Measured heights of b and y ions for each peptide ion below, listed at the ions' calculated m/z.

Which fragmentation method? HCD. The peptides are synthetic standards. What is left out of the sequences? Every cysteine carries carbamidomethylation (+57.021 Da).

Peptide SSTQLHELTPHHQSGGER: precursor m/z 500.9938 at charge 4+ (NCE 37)
175.071	284	b2
175.119	292	y1
317.151	42	y6^2
335.493	38	y9^3
361.183	31	y3
385.681	781	y7^2
418.204	212	y4
454.210	449	y8^2
495.571	362	y13^3
502.736	775	y9^2
505.237	773	y5
533.266	44	y14^3
553.260	132	y10^2
609.635	151	y16^3
609.802	176	y11^2
633.295	999	y6
638.645	44	y17^3
674.324	299	y12^2
742.853	429	y13^2
770.354	826	y7
799.395	106	y14^2
907.413	210	y8
1004.466	519	y9
1105.513	132	y10
1218.597	112	y11
1347.640	45	y12

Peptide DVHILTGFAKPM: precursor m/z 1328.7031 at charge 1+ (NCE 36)
247.111	39	y2
352.162	999	b3
375.206	32	y3
465.246	662	b4
578.330	291	b5
593.312	6	y5
650.333	20	y6
679.377	132	b6
736.399	130	b7
751.381	35	y7
864.465	45	y8
883.467	171	b8
954.504	143	b9
977.549	12	y9
1082.599	96	b10
1114.608	11	y10
1179.652	7	b11
1213.676	8	y11

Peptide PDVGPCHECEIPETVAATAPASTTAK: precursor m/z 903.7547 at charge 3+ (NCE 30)
147.113	16	y1
213.087	165	b2
312.155	52	b3
319.198	51	y3
338.187	30	y7^2
369.177	22	b4
420.245	62	y4
507.277	56	y5
526.700	50	b9^2
578.314	19	y6
591.221	470	b10^2
647.763	208	b11^2
675.367	923	y7
696.290	51	b12^2
708.372	74	y15^2
746.404	350	y8
760.811	81	b13^2
763.319	78	b7
811.335	140	b14^2
829.436	23	y17^2
847.452	440	y9
860.869	27	b15^2
892.362	89	b8
896.387	30	b16^2
918.489	602	y10
989.526	727	y11
1052.392	25	b9
1088.595	168	y12
1181.435	351	b10
1189.642	99	y13
1294.519	999	b11
1318.685	22	y14
1415.738	118	y15

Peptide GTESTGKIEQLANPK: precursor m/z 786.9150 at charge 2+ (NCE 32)
147.113	105	y1
159.076	66	b2
244.166	999	y2
288.119	57	b3
358.208	270	y3
375.151	47	b4
429.246	137	y4
476.199	14	b5
516.254	21	b10^2
520.809	45	y9^2
542.330	85	y5
549.319	77	y10^2
572.796	14	b11^2
599.843	92	y11^2
608.314	14	b12^2
643.359	261	y12^2
661.315	83	b7
670.388	142	y6
707.880	162	y13^2
758.404	64	y14^2
774.399	184	b8
799.431	317	y7
903.442	76	b9
912.515	358	y8
1031.500	91	b10
1040.610	107	y9
1097.631	350	y10
1144.584	85	b11
1198.679	122	y11
1215.622	145	b12
1285.711	108	y12
1329.664	250	b13

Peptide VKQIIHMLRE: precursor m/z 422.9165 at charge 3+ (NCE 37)
148.060	18	y1
228.171	97	b2
235.160	3	b4^2
304.162	127	y2
343.176	822	y5^2
356.229	92	b3
399.718	124	y6^2
417.246	412	y3
456.260	38	y7^2
469.313	48	b4
520.289	32	y8^2
548.286	999	y4
560.345	4	b9^2
582.397	10	b5
584.337	50	y9^2
685.345	959	y5
798.429	636	y6
911.513	295	y7
1039.572	120	y8

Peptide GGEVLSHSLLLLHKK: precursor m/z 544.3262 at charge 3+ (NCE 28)
115.050	171	b2
147.113	54	y1
206.637	5	y3^2
244.093	382	b3
263.179	17	y4^2
275.208	64	y2
319.721	49	y5^2
343.161	133	b4
376.263	59	y6^2
384.188	4	b8^2
412.267	99	y3
432.805	5	y7^2
440.730	27	b9^2
456.245	34	b5
476.321	18	y8^2
497.272	17	b10^2
525.351	133	y4
543.277	8	b6
544.851	150	y9^2
553.814	17	b11^2
588.367	500	y10^2
610.356	4	b12^2
638.435	166	y5
644.909	999	y11^2
678.885	14	b13^2
680.336	9	b7
694.443	695	y12^2
742.933	56	b14^2
751.519	106	y6
758.964	175	y13^2
767.368	34	b8
787.475	9	y14^2
864.603	21	y7
880.452	72	b9
951.635	58	y8
993.536	57	b10
1088.694	6	y9
1106.620	19	b11
1175.726	7	y10
1219.704	8	b12

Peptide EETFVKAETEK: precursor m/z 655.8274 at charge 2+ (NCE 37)
147.113	605	y1
259.092	511	b2
276.155	172	y2
360.140	393	b3
377.203	271	y3
476.261	150	y8^2
506.246	293	y4
526.785	183	y9^2
577.283	749	y5
705.378	999	y6
804.446	743	y7
951.515	333	y8
1052.562	280	y9

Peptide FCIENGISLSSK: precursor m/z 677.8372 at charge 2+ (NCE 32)
147.113	345	y1
234.145	111	y2
308.106	999	b2
321.177	247	y3
403.224	153	y8^2
421.190	118	b3
434.261	83	y4
521.293	391	y5
604.303	83	y11^2
634.377	62	y6
691.398	210	y7
805.441	327	y8
934.484	471	y9
1047.568	578	y10

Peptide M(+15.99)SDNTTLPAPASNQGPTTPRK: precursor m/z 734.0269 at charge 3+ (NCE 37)
147.113	40	y1
235.075	310	b2
350.102	150	b3
378.722	54	y7^2
400.267	426	y3
442.751	25	y8^2
464.145	125	b4
499.773	22	y9^2
501.314	140	y4
543.289	66	y10^2
565.192	81	b5
578.807	101	y11^2
602.362	73	y5
627.333	965	y12^2
662.852	128	y13^2
699.415	542	y6
711.378	324	y14^2
756.436	999	y7
767.920	49	y15^2
779.324	95	b7
884.495	307	y8
998.538	282	y9
1085.570	422	y10
1156.607	243	y11
1253.660	698	y12
1324.697	152	y13
1421.750	545	y14
1534.834	26	y15

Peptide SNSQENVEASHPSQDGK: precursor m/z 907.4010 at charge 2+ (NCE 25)
202.082	81	b2
204.134	339	y2
289.114	49	b3
319.161	92	y3
417.173	78	b4
447.220	36	y4
534.252	71	y5
546.215	132	b5
631.305	999	y6
660.258	72	b6
699.318	56	y13^2
759.327	223	b7
763.348	111	y14^2
768.363	190	y7
805.838	57	b15^2
806.864	420	y15^2
834.348	33	b16^2
855.396	289	y8
863.885	65	y16^2
888.369	92	b8
926.433	341	y9
959.406	61	b9
1046.438	51	b10
1055.475	539	y10
1154.544	138	y11
1183.497	479	b11
1268.587	272	y12
1280.550	28	b12
1367.582	25	b13
1397.629	146	y13
1495.641	45	b14
1610.668	241	b15

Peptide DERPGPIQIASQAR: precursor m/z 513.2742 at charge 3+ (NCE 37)
175.119	204	y1
231.127	8	y4^2
245.077	33	b2
246.156	69	y2
266.646	13	y5^2
278.130	39	b5^2
326.656	295	b6^2
374.215	87	y3
383.198	64	b7^2
401.178	175	b3
447.227	69	b8^2
461.247	490	y4
498.231	21	b4
503.769	19	b9^2
532.284	999	y5
555.252	915	b5
645.368	746	y6
647.373	42	y12^2
652.305	42	b6
765.389	414	b7
773.426	247	y7
886.510	19	y8
893.448	296	b8
1006.532	9	b9

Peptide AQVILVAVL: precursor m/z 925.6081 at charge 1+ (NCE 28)
200.103	269	b2
299.171	817	b3
412.255	784	b4
525.340	694	b5
624.408	777	b6
695.445	999	b7
794.513	276	b8

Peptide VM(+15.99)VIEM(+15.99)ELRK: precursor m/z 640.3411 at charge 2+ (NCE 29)
147.113	97	y1
247.111	999	b2
303.214	118	y2
346.180	609	b3
416.298	107	y3
459.264	50	b4
467.755	108	y7^2
517.289	278	y8^2
567.288	42	b9^2
590.807	421	y9^2
692.376	189	y5
821.419	617	y6
934.503	634	y7
1033.571	996	y8

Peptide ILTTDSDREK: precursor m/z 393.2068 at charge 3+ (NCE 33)
147.113	461	y1
227.175	124	b2
317.661	122	y5^2
375.175	193	y6^2
425.699	325	y7^2
432.257	203	y3
476.223	100	y8^2
547.283	108	y4
634.315	763	y5
749.342	999	y6
850.390	624	y7
951.438	204	y8